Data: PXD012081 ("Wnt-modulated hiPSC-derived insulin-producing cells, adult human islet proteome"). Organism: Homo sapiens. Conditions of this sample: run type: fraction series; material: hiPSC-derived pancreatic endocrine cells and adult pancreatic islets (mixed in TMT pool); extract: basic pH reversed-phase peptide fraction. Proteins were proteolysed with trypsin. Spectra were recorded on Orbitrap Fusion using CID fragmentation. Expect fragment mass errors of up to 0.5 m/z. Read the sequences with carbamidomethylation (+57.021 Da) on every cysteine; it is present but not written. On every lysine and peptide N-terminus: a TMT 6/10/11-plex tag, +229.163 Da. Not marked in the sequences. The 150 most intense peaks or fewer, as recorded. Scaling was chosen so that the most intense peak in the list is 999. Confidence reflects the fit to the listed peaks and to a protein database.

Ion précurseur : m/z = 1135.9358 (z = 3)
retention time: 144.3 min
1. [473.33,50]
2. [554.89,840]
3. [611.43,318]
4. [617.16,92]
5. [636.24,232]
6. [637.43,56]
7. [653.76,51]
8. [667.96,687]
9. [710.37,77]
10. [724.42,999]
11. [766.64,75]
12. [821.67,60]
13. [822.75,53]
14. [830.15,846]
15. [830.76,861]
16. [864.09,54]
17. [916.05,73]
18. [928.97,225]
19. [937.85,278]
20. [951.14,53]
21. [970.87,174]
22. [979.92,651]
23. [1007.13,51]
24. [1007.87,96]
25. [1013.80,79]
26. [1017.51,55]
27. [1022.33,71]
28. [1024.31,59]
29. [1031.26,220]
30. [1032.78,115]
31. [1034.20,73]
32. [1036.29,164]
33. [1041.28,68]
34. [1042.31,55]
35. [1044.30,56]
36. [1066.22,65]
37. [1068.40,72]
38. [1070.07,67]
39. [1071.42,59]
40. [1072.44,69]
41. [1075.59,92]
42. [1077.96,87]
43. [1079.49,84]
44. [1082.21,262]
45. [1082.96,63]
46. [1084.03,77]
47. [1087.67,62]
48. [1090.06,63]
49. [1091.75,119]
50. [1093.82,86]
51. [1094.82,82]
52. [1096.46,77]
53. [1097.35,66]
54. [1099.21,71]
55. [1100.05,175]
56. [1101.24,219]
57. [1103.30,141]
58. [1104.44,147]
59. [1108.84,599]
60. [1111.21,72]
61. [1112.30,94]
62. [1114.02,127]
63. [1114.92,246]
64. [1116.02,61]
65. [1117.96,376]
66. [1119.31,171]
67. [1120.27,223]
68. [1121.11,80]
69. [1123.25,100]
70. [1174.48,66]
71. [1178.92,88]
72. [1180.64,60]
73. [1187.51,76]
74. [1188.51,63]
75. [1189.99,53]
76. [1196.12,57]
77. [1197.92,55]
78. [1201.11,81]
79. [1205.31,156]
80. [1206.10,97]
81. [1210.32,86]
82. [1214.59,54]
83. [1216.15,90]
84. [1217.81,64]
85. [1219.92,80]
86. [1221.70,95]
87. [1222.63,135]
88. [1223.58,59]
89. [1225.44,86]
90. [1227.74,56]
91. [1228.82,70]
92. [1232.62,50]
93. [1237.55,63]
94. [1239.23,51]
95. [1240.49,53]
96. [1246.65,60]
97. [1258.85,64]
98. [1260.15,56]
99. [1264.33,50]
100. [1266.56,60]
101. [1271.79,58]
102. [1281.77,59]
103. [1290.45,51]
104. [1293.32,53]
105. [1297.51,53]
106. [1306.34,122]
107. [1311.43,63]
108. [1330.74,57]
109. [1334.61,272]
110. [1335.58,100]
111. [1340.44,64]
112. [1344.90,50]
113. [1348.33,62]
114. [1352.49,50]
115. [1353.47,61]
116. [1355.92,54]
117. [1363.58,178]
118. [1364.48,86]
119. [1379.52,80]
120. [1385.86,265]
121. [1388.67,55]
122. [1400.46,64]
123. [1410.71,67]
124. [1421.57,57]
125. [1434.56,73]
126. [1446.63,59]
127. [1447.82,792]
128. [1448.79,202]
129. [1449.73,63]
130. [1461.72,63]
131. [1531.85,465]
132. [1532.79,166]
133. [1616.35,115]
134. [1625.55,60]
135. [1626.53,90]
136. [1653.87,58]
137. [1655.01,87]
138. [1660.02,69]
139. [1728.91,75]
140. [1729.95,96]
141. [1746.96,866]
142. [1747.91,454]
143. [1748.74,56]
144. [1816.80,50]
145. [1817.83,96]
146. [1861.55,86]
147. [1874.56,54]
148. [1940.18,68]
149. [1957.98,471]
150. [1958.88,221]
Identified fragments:
m/z 1363.58: y14
m/z 1531.85: y16 +PA
m/z 1746.96: y19 +GGT
m/z 979.92: y21^2+ +PN(deam)
m/z 1036.29: y22^2+ +L
m/z 1385.86: y26^2+
m/z 636.24: b4
m/z 1108.84: b6 +KD
m/z 554.89: b6^2+
m/z 1221.70: b7 +L
m/z 611.43: b7^2+
m/z 1334.61: b8 +I
m/z 667.96: b8^2+
m/z 1447.82: b9 +L
m/z 724.42: b9^2+
m/z 1660.02: b11 +PN(deam)
m/z 830.76: b11^2+
m/z 937.85: b14^2+ +GGT
m/z 1101.24: b18^2+
m/z 1616.35: b29^2+
m/z 637.43: b4 isotope
m/z 1335.58: b8 isotope
m/z 1364.48: y14 isotope
m/z 1448.79: b9 isotope
m/z 1532.79: y16 isotope
m/z 1747.91: y19 isotope
Sequence: SFGDKDLILPN(deam)GGTPAGTSSPASSSSLLNR (prob. 85%)
Modified residues: deamidation on N11 | Chemical formula: C141[13C]8H243N37[15N]2O51 | Bonds covered: 10 of 29 | Organism: Homo sapiens | Order not fixed by the main ion series: S1-D4, K5-D6, P10-N11, G12-T14, P15-A16, G17-T18, S19-N29